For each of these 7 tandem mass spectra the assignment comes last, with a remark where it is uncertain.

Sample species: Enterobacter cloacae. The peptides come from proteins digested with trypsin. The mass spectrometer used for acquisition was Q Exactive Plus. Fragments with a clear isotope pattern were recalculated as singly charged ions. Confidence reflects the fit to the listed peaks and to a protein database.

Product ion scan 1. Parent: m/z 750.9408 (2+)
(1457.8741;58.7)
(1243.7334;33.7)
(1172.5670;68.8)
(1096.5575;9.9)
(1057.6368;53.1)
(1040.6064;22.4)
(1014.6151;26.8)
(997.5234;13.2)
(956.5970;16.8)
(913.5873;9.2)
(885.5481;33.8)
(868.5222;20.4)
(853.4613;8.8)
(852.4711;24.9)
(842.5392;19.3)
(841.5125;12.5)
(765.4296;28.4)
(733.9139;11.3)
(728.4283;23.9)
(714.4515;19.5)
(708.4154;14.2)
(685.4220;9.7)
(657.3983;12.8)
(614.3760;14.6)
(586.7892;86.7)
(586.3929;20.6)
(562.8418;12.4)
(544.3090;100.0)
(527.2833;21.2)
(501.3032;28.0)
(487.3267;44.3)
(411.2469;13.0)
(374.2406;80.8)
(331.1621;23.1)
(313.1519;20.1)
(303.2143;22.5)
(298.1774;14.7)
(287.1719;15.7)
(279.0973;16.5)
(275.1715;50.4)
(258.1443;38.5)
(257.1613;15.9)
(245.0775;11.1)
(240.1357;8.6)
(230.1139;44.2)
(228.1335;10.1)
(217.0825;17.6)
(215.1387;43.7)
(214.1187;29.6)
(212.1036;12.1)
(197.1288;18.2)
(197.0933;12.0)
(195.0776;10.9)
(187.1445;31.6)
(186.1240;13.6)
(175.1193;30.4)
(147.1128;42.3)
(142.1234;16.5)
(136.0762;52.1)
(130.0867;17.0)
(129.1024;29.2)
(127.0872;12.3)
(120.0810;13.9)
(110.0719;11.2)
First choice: ITTQTAK(carb)QVIVQK
Certainty: highly likely
Marked peaks: 374.2406 y_3 | 1057.6368 y_9 | 275.1715 y_2 | 487.3267 y_4 | 215.1387 b_2 | 147.1128 y_1 | 258.1443 y_2-NH3 | 885.5481 y_7 | 187.1445 a_2 | 129.1024 y_1-H2O | 331.1621 int. TTQ | 1040.6064 y_9-NH3 | 527.2833 b_5-H2O | 586.3929 y_5 | 868.5222 y_7-NH3 | 313.1519 int. TTQ-H2O | 714.4515 y_6 | 197.1288 b_2-H2O | 130.0867 y_1-NH3 | 956.5970 y_8 | 257.1613 y_2-H2O | 298.1774 b_3-H2O | 997.5234 b_9-NH3

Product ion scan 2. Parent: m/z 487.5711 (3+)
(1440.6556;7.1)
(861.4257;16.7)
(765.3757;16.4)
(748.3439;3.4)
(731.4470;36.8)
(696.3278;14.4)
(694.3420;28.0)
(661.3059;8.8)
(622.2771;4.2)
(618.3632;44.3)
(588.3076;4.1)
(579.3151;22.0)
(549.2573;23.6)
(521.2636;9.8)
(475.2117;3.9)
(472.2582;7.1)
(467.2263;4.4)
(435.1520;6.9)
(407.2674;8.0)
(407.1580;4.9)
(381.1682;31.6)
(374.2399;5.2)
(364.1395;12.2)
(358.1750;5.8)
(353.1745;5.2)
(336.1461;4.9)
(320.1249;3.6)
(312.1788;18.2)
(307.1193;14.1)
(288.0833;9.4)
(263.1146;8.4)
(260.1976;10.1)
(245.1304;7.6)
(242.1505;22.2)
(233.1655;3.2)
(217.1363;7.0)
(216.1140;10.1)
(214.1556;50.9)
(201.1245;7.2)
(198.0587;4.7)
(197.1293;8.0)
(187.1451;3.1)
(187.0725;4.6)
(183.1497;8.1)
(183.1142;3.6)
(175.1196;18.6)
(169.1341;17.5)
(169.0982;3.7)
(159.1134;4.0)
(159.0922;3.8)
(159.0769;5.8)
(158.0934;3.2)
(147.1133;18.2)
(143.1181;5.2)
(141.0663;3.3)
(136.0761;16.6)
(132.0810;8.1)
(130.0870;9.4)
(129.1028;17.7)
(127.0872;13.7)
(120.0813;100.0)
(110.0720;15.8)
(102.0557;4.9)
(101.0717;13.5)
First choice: (cam)-WHPAFADGDFIK
Certainty: about even
Close rivals: WH(cam)PAFADGDFIK (less likely)
Marked peaks (first sequence): 120.0813 imm(F) | 381.1682 b_2 | 694.3420 y_6 | 549.2573 b_4 | 579.3151 y_5 | 147.1133 y_1 | 129.1028 y_1-H2O | 765.3757 y_7 | 110.0720 imm(H) | 696.3278 b_5 | 216.1140 a_1 | 260.1976 y_2 | 521.2636 a_4 | 130.0870 y_1-NH3 | 288.0833 int. DGD | 407.2674 y_3 | 435.1520 int. DGDF | 353.1745 a_2 | 159.0922 imm(W) | 320.1249 int. GDF

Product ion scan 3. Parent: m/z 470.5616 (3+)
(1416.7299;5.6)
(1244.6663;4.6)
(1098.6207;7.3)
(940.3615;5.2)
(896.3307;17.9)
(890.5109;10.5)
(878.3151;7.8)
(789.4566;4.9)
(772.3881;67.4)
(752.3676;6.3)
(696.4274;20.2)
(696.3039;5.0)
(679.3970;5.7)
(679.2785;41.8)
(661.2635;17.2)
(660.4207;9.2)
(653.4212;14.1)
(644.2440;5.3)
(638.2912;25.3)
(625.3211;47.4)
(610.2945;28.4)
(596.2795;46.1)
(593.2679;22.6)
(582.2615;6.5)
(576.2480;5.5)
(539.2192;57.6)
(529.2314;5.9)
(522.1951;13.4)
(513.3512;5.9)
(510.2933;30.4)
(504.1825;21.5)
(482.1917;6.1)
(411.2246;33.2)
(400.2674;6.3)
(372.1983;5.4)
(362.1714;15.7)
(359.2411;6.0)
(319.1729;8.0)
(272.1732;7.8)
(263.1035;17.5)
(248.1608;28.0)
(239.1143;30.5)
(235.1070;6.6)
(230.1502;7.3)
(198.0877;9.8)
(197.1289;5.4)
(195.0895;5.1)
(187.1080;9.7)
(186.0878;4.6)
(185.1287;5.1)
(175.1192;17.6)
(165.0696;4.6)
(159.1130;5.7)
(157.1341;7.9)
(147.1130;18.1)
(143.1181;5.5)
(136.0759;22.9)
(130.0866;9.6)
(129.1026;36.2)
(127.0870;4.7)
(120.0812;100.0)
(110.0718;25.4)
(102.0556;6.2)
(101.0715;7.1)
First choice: THN(deam)QGVFDVYTK
Certainty: highly likely
Close rivals: THNQ(deam)GVFDVYTK (less likely)
Marked peaks (first sequence): 120.0812 imm(F) | 772.3881 y_6 | 539.2192 b_5 | 625.3211 y_5 | 129.1026 y_1-H2O | 411.2246 y_3 | 239.1143 b_2 | 510.2933 y_4 | 610.2945 a_6 | 248.1608 y_2 | 110.0718 imm(H) | 638.2912 b_6 | 136.0759 imm(Y) | 147.1130 y_1 | 263.1035 int. FD | 362.1714 int. VFD | 522.1951 b_5-NH3 | 130.0866 y_1-NH3 | 230.1502 y_2-H2O | 101.0715 imm(Q) | 235.1070 int. FD-CO | 186.0878 int. QG

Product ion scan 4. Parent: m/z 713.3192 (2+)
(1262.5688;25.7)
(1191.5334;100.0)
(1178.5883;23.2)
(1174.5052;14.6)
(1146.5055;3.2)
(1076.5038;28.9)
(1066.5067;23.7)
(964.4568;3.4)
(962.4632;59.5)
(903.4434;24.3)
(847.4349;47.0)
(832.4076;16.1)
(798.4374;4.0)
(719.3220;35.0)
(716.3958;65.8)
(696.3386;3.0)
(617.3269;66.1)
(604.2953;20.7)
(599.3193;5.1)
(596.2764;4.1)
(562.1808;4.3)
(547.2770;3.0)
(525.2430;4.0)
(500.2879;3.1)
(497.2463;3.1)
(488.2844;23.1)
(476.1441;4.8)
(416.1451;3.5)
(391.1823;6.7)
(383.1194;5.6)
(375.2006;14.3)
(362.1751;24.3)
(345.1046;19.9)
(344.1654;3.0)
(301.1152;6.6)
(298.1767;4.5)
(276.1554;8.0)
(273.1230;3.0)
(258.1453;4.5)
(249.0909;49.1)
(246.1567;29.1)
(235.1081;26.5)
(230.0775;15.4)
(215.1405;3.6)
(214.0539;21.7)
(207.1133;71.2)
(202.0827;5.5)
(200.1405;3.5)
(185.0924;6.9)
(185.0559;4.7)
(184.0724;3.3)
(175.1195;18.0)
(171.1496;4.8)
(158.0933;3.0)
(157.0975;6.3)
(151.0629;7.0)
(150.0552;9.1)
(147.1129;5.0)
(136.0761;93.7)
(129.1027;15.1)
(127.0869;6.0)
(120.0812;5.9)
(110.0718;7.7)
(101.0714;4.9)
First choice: YAN(deam)NDMVELEAR
Certainty: almost certain
Marked peaks: 1191.5334 y_10 | 136.0761 imm(Y) | 207.1133 a_2 | 617.3269 y_5 | 716.3958 y_6 | 962.4632 y_8 | 847.4349 y_7 | 246.1567 y_2 | 1076.5038 y_9 | 235.1081 b_2 | 1262.5688 y_11 | 488.2844 y_4 | 345.1046 int. N(deam)ND | 175.1195 y_1 | 230.0775 int. N(deam)N | 1174.5052 y_10-NH3 | 375.2006 y_3 | 301.1152 int. AN(deam)N | 202.0827 int. N(deam)N-CO | 599.3193 y_5-H2O | 476.1441 int. N(deam)NDM | 562.1808 b_5-NH3 | 596.2764 y_10 2+ | 416.1451 int. AN(deam)ND | 158.0933 y_1-NH3

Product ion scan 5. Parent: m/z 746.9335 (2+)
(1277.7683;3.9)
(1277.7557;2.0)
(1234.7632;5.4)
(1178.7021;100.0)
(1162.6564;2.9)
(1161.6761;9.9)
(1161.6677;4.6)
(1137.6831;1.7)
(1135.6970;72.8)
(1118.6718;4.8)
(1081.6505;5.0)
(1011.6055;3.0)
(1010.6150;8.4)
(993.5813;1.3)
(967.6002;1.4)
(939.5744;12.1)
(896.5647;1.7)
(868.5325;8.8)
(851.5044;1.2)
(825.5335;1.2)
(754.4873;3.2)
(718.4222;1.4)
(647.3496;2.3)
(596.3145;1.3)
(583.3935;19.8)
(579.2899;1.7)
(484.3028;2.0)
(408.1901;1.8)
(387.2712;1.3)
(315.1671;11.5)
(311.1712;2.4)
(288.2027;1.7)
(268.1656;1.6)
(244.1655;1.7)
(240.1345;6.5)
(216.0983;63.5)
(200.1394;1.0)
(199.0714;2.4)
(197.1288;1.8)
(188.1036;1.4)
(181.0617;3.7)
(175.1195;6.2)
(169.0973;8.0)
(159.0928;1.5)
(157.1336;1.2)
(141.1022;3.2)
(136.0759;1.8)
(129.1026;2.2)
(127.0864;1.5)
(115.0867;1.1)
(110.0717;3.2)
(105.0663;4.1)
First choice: SQVPAAANK(carb)PVVLR
Certainty: highly likely
Marked peaks: 1178.7021 y_11 | 216.0983 b_2 | 583.3935 y_5 | 939.5744 y_8 | 315.1671 b_3 | 1161.6761 y_11-NH3 | 868.5325 y_7 | 1010.6150 y_9 | 169.0973 int. PA | 240.1345 int. PAA | 175.1195 y_1 | 1081.6505 y_10 | 1277.7683 y_12 | 141.1022 int. PA-CO | 754.4873 y_6 | 311.1712 int. PAAA | 199.0714 b_2-NH3 | 197.1288 int. VP | 288.2027 y_2 | 268.1656 int. VPA | 188.1036 a_2 | 387.2712 y_3 | 993.5813 y_9-NH3 | 596.3145 int. PAAANK(carb) | 851.5044 y_7-NH3

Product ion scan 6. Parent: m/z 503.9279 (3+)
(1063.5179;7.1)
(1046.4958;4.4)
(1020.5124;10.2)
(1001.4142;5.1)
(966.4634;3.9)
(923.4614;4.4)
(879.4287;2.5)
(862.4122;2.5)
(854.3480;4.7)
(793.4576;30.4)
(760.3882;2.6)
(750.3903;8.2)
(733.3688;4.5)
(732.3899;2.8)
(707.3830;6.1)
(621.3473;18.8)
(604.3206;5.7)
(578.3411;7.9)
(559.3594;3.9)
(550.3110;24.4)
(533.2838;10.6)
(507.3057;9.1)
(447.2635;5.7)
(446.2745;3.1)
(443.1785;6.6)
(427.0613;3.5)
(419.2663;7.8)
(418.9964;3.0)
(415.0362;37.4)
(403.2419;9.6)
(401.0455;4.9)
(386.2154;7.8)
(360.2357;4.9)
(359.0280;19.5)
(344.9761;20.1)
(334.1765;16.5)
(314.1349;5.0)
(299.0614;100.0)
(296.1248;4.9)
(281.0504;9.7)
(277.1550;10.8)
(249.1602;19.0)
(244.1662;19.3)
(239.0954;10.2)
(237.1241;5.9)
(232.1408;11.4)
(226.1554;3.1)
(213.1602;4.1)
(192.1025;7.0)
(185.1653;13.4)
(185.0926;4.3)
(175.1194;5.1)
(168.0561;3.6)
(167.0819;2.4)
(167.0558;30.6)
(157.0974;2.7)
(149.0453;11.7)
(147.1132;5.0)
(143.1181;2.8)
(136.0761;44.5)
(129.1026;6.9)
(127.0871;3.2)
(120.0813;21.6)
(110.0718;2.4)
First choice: YLGLPSEEAFK(carb)GR
Certainty: highly likely
Marked peaks: 136.0761 imm(Y) | 550.3110 y_4 | 120.0813 imm(F) | 249.1602 a_2 | 621.3473 y_5 | 334.1765 b_3 | 232.1408 y_2 | 277.1550 b_2 | 533.2838 y_4-NH3 | 403.2419 y_3 | 750.3903 y_6 | 419.2663 a_4 | 386.2154 y_3-NH3 | 1063.5179 y_9 | 443.1785 int. PSEE | 604.3206 y_5-NH3 | 447.2635 b_4 | 175.1194 y_1 | 314.1349 int. PSE | 296.1248 int. PSE-H2O | 733.3688 y_6-NH3 | 1046.4958 y_9-NH3 | 966.4634 y_8 | 732.3899 a_7 | 760.3882 b_7 | 862.4122 y_7-NH3 | 879.4287 y_7

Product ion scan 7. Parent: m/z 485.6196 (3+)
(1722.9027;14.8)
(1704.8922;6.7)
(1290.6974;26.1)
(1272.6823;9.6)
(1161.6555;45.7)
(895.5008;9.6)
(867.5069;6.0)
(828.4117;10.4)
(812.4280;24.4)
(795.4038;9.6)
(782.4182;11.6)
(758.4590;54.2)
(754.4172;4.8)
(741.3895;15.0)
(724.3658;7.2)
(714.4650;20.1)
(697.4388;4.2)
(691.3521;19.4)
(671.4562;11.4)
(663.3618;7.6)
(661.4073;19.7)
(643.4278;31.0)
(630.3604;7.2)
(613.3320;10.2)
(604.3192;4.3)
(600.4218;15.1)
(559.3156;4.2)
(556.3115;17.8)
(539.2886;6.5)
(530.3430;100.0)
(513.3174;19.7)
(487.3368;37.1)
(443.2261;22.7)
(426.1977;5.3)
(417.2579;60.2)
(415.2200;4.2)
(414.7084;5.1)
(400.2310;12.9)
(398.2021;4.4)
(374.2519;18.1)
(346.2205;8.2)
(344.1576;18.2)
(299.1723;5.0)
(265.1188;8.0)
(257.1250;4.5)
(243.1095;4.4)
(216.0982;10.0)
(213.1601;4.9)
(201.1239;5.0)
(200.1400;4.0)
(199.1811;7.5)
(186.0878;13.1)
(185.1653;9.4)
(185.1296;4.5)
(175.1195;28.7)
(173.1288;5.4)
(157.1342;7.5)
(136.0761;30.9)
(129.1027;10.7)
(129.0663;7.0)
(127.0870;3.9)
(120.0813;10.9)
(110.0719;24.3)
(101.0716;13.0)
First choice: TNQVLGQALLAK(carb)R
Certainty: highly likely
Marked peaks: 530.3430 y_4 | 417.2579 y_3 | 643.4278 y_5 | 175.1195 y_1 | 812.4280 b_8 | 443.2261 b_4 | 714.4650 y_6 | 513.3174 y_4-NH3 | 344.1576 b_3 | 556.3115 b_5 | 741.3895 b_7 | 186.0878 int. GQ | 101.0716 imm(Q) | 400.2310 y_3-NH3 | 613.3320 b_6 | 216.0982 b_2 | 795.4038 b_8-NH3 | 185.1653 int. VL-CO | 346.2205 y_2 | 157.1342 int. AL-CO | 724.3658 b_7-NH3 | 539.2886 b_5-NH3 | 426.1977 b_4-NH3 | 299.1723 int. LGQ | 213.1601 int. VL | 257.1250 int. GQA | 185.1296 int. AL | 243.1095 int. NQ | 697.4388 y_6-NH3